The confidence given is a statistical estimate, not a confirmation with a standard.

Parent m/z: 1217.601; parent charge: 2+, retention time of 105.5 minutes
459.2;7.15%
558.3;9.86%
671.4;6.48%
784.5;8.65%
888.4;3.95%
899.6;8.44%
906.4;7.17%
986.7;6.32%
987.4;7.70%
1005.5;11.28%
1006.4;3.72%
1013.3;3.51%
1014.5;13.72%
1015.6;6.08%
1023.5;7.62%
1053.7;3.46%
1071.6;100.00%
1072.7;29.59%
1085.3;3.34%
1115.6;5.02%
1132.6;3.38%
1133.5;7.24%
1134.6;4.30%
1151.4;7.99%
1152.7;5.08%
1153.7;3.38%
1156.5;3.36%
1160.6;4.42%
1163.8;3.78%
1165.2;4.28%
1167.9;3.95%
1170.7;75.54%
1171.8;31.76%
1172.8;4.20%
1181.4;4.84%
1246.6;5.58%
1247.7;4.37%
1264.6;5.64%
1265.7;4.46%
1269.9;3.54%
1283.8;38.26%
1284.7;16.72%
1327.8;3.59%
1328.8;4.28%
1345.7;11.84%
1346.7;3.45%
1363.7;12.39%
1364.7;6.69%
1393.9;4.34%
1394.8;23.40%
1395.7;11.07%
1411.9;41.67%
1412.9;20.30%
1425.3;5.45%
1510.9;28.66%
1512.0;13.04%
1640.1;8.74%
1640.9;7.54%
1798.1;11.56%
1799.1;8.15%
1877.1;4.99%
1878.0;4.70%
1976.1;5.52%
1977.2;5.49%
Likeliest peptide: MTTEC[Propionamide]GTEVQIVGDDLLVTNPK
P(correct): 0.70
Other possibilities: something unlisted, probability 0.30
Assigned peaks: y4 at 459.2; y5 at 558.3; y6 at 671.4; y7 at 784.5; y8 or y17(2+) at 899.6; b8-18 at 906.4; y18(2+) at 986.7; b9-18 at 1005.5; b9-18 isotope at 1006.4; y9 at 1014.5; y9 isotope at 1015.6; b9 at 1023.5; y10-18 at 1053.7; y10 at 1071.6; y10 isotope at 1072.7; b10-18 at 1133.5; y11-18 at 1152.7; y11 at 1170.7; y11 isotope at 1171.8; b11-18 at 1246.6; b11 at 1264.6; y12 at 1283.8; y12 isotope at 1284.7; b12-18 at 1345.7; b12 at 1363.7; b12 isotope at 1364.7; y13-18 at 1393.9; y13-17 at 1394.8; y13-17 isotope at 1395.7; y13 at 1411.9; y13 isotope at 1412.9; y14 at 1510.9; y14 isotope at 1512.0; y15 at 1640.1; y15 isotope at 1640.9; y17 at 1798.1; y17 isotope at 1799.1; b18 at 1976.1; b18 isotope at 1977.2

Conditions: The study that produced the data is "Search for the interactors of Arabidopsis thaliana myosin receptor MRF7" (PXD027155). Organism: Arabidopsis thaliana. Co-immunoprecipitation study to identify binding partners of the Arabidopsis myosin receptor MRF7 and of its truncated form lacking the N-terminal DUF593 domain. Seedlings stably overexpressing GFP-MRF7 or GFP-ΔMRF7 and wild-type Col-0 seedlings were subjected to GFP-Trap pull-down, and the bound proteins were analysed by LC-MS with two repeats per line. Recorded for this sample: strain: Col-0; material: whole seedlings; genotype: overexpression of GFP-MRF7; treatment: GFP-Trap pull-down; time: 2 weeks; medium: half-strength MS agar; extract: GFP-Trap co-immunoprecipitate, in-gel trypsin digest. Proteins were subjected to digestion with trypsin. Instrument and fragmentation method: LTQ Orbitrap Velos, CID. MS2 resolution: low (0.5 m/z tolerance).